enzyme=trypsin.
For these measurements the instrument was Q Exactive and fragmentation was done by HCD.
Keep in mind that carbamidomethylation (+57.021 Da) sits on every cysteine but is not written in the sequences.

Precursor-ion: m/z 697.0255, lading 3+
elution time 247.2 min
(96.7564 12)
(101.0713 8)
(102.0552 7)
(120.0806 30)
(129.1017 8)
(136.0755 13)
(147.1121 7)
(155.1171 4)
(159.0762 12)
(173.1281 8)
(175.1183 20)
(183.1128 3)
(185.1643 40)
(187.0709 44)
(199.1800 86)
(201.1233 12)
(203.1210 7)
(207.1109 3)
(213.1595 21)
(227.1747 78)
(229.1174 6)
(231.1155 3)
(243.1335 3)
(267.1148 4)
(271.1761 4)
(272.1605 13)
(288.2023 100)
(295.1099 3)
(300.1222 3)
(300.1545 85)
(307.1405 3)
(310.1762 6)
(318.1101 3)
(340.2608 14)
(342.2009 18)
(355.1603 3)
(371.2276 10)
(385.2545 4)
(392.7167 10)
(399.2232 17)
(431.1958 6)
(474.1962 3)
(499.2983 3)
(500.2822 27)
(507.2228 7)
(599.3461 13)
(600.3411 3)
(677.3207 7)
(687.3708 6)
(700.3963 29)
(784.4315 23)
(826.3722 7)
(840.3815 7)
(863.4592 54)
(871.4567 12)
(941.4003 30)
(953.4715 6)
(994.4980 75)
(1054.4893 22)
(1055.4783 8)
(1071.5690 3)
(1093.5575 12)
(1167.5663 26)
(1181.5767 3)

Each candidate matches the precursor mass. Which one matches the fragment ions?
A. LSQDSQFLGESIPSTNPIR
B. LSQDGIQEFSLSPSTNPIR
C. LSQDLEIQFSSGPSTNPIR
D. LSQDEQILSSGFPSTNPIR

Option: B; peptide: LSQDGIQEFSLSPSTNPIR. b and y ions matched to peaks: 9 for A, 11 for B, 9 for C and 9 for D.

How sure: 99%
Peaks accounted for: 175.1183: y1 +R, 288.2023: y2 +I, 385.2545: y3 +P, 499.2983: y4 +N, 600.3411: y5 +T, 687.3708: y6 +S, 784.4315: y7 +P, 392.7167: y7^2+, 871.4567: y8 +S, 1071.5690: y10 +SL, 201.1233: b2 +LS, 271.1761: y2-NH3, 183.1128: b2-H2O, 173.1281: a2, 101.0713: immonium Q, 102.0552: immonium E, 120.0806: immonium F
Probable co-eluting peptide: GELVMYTVPDLR, 2+, precursor 696.86. Ions: 187.0709: b2, 300.1545: b3, 399.2232: b4, 500.2822: y4, 599.3461: y5, 700.3963: y6, 863.4592: y7, 994.4980: y8